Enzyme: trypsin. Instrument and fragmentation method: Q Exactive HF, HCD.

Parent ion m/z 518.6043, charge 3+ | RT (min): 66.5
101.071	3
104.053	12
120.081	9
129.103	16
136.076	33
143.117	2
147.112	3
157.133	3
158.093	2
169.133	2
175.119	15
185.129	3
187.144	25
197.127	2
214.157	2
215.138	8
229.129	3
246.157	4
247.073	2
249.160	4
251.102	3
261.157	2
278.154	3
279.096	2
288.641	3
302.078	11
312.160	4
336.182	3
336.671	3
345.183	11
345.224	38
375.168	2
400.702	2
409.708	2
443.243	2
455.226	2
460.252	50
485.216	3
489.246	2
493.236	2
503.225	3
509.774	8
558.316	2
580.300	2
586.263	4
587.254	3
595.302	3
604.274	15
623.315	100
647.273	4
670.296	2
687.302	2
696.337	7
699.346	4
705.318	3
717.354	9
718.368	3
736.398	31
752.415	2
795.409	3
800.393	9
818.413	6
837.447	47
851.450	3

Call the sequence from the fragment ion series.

A neutral mass of 1552.791 Da follows from the precursor at m/z 518.6043 with charge 3+.

y series, C-terminal residue first, counted from water plus a proton (19.018):
y1 175.119: +156.101 = R
y2 246.157: +71.038 = A
y3 345.224: +99.067 = V
y4 460.252: +115.028 = D
y5 623.315: +163.063 = Y
y6 736.398: +113.083 = L/I
y7 837.447: +101.049 = T
Gap between the last y ion and the whole peptide (MH+): 716.35 = a gap (residues unknown)

b series read N-terminus first; origin at a proton (1.007):
b2 247.073: +246.066 = a gap consistent with D + M
b3 375.168: +128.095 = K
b4 503.225: +128.057 = Q
b5 604.274: +101.049 = T
b6 717.354: +113.080 = L/I
b7 818.413: +101.059 = T

What the steps support is <gap 246.066>KQTLTLYDVAR; they leave the rest open. Leu and Ile weigh the same, so both are written L.

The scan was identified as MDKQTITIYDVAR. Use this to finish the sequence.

- MD: calculated 246.067, observed 246.066
Peptide mass: 1552.792 Da (calculated).

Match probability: 99%
What each peak is:
101.07	imm(Q)
104.05	imm(M)
136.08	imm(Y)
158.09	y1-NH3+
175.12	y1+
187.14	int(TI-CO)
197.13	int(TI-H2O)
215.14	int(TI)
229.13	y2-NH3+
246.16	y2+
247.07	b2+
251.10	int(YD-CO)
279.10	int(YD)
312.16	y5++
345.22	y3+
375.17	b3+
400.70	b7-H2O++
409.71	b7++
460.25	y4+
485.22	b4-H2O+
503.23	b4+
586.26	b5-H2O+
587.25	b5-NH3+
604.27	b5+
623.32	y5+
699.35	b6-H2O+
717.35	b6+
736.40	y6+
800.39	b7-H2O+
818.41	b7+
837.45	y7+